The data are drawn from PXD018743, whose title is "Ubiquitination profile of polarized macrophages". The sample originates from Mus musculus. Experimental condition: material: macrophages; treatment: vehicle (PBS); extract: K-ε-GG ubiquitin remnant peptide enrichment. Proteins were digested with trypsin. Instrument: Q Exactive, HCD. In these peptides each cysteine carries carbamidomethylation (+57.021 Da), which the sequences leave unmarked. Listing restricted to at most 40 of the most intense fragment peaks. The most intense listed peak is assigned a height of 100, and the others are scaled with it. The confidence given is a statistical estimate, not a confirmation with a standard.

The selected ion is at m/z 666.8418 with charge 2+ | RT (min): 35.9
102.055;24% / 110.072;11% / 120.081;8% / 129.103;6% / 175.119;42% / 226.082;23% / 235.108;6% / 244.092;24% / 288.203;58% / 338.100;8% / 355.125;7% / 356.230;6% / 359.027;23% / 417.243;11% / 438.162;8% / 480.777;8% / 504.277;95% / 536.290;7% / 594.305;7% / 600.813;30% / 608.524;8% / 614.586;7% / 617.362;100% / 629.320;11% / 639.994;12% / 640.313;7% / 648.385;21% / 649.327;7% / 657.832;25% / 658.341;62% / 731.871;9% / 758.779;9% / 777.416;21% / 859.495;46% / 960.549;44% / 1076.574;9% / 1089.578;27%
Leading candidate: ENETK(gg)LSELR
Match confidence: high, 99%
PTMs: a diglycine remnant of ubiquitin on K5 | Error: +0.7 ppm | Share of listed intensity explained: 65% | Bonds covered: 8 of 9 | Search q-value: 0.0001 | Taxon: Mus musculus | Precursor neutral mass: 1331.669 Da
Peak annotations:
a1: 102.055
y1: 175.119
b2-H2O: 226.082
b2: 244.092
y2: 288.203
b3-H2O: 355.125
internal-K(gg)L: 356.230
y3: 417.243
y7++: 480.777
y4: 504.277
y8-H2O++: 536.290
y5: 617.362
p-H2O++: 657.832
y6: 859.495
y7: 960.549
y8: 1089.578